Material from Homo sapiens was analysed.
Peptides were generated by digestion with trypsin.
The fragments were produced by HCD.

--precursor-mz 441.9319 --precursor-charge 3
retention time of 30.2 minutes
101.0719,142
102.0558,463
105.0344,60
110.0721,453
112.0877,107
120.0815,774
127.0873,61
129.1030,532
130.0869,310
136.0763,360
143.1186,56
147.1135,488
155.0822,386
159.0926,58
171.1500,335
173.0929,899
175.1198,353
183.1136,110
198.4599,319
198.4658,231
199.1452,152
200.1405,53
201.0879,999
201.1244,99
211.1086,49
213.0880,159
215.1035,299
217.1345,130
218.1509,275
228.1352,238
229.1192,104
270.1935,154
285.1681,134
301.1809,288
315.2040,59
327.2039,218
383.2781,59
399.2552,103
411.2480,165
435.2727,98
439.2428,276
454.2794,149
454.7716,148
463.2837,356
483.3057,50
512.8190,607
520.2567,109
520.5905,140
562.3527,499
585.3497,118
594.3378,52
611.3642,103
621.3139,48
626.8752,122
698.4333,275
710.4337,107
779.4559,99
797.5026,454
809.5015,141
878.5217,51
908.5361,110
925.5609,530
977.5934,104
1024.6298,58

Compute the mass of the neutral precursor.
The m/z less the proton mass (1.00728), all multiplied by 3, is 1322.774 Da.

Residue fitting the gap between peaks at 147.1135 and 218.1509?
Delta = 71.0374; match: alanine (A) (residue mass 71.0371).

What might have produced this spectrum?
{"AEVVQVIRNPAK": 0.99}

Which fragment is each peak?
201.0879 -> b2, 173.0929 -> a2, 512.8190 -> y9++, 129.1030 -> y1-H2O, 925.5609 -> y8, 562.3527 -> y10++, 147.1135 -> y1, 102.0558 -> E immonium, 797.5026 -> y7, 463.2837 -> y8++, 171.1500 -> internal VV-CO, 130.0869 -> y1-NH3, 439.2428 -> internal RNPA, 218.1509 -> y2, 698.4333 -> y6, 228.1352 -> internal VQ, 327.2039 -> internal VVQ, 270.1935 -> internal IR, 199.1452 -> internal VV, 454.7716 -> y8-NH3++, 101.0719 -> Q immonium, 626.8752 -> y11++, 585.3497 -> y5, 908.5361 -> y8-NH3, 112.0877 -> R-NH3 immonium, 229.1192 -> internal EV, 399.2552 -> y7++, 201.1244 -> y2-NH3, 315.2040 -> y3, 1024.6298 -> y9, 200.1405 -> y2-H2O, 878.5217 -> b8-NH3, 483.3057 -> internal VIRN, 211.1086 -> internal EV-H2O

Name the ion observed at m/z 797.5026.
You are looking at y7 at m/z 797.5026, which corresponds to the last 7 residues (VIRNPAK), charge 1+.

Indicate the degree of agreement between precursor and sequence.
The theoretical value, m/z 441.9296, yields a relative error of +5.2 ppm.

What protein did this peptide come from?
Coiled-coil domain-containing protein 86 (CCDC86, Q9H6F5), residues 316 to 327.